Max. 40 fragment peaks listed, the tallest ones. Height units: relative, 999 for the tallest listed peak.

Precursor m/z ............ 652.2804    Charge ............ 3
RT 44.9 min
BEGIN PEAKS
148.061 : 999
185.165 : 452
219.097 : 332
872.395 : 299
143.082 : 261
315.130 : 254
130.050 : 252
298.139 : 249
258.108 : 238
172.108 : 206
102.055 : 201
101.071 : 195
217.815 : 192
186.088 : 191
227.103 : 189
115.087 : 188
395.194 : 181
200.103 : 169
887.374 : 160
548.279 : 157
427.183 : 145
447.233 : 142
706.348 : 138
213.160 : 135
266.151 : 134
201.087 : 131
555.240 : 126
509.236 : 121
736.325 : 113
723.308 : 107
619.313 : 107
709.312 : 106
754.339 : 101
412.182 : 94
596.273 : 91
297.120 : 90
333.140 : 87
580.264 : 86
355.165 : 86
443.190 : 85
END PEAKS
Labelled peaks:
ion	m/z
y1 +E	148.061
y2 +A	219.097
y4 +GG	333.140
y9	887.374
b2 +(+57.02)-AA	200.103
b3 +D	315.130
b4 +P	412.182
b5 +P	509.236
b7 +AE	709.312
y1-H2O	130.050
y2-H2O	201.087
y3-H2O	258.108
y5-H2O	443.190
b3-H2O	297.120
a1	101.071
a2	172.108
int. QG	186.088
int. PE	227.103
int. PPA	266.151
int. PAE	298.139
int. PPAE	395.194
int. PEAE	427.183
int. PEAEQ	555.240
immonium E	102.055
Interpretation: (+57.02)-AADPPAENSSAPEAEQGGAE (65%); else AAD(+57.02)PPAENSSAPEAEQGGAE (5%); else something else (30%)
Positional isomers that this scan does not fully resolve.

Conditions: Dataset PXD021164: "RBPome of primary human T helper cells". Species sampled: Homo sapiens. The peptides come from proteins digested with trypsin. Acquisition details: instrument Q Exactive HF, fragmentation HCD.